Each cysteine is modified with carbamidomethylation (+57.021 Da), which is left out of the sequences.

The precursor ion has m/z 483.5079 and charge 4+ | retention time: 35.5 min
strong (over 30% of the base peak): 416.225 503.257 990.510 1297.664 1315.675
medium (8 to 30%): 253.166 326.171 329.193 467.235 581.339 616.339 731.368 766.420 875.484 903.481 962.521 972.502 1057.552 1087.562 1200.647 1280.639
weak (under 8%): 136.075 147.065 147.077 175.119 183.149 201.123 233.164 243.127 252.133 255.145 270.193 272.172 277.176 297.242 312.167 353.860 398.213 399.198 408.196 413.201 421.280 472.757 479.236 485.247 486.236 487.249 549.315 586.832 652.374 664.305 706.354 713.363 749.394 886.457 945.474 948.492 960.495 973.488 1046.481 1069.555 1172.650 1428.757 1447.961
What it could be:
  IRPDVANHSPIDLSSGPR (0.99)
Elemental formula: C82H135N27O27 | Calculated monoisotopic mass: 1930.0021 Da | Backbone bonds with an ion: 14 of 17 | Source protein: Presequence protease, mitochondrial (SMACR_03968, A0A8S9A362) | Taxon: Sordaria macrospora | Order not shown by the fragments: I1-R2, P3-V5
Peak assignments: 175.119 (y1 +R), 272.172 (y2 +P), 329.193 (y3 +G), 416.225 (y4 +S), 503.257 (y5 +S), 252.133 (y5(2+)), 616.339 (y6 +L), 731.368 (y7 +D), 270.193 (b2 +IR), 581.339 (b5 +PDV), 652.374 (b6 +A), 766.420 (b7 +N), 903.481 (b8 +H), 990.510 (b9 +S), 1087.562 (b10 +P), 1200.647 (b11 +I), 1315.675 (b12 +D), 1428.757 (b13 +L), 255.145 (y2-17), 312.167 (y3-17), 398.213 (y4-18), 399.198 (y4-17), 485.247 (y5-18), 243.127 (y5-18(2+)), 713.363 (y7-18), 253.166 (b2-17), 749.394 (b7-17), 886.457 (b8-17), 972.502 (b9-18), 973.488 (b9-17), 487.249 (b9-17(2+)), 1069.555 (b10-18), 1297.664 (b12-18), 875.484 (a8), 962.521 (a9), 1172.650 (a11), 201.123 (internal LS), 326.171 (internal PID), 413.201 (internal SPID)

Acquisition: Taxon: Sordaria macrospora. Recorded for this sample: strain: R19027 (wild type); genotype: wild type; genome: PRJNA391581; material: mycelium; time: 7 days; medium: BMM liquid medium; method: trypsin digestion, pH 8. The proteins underwent trypsin digestion.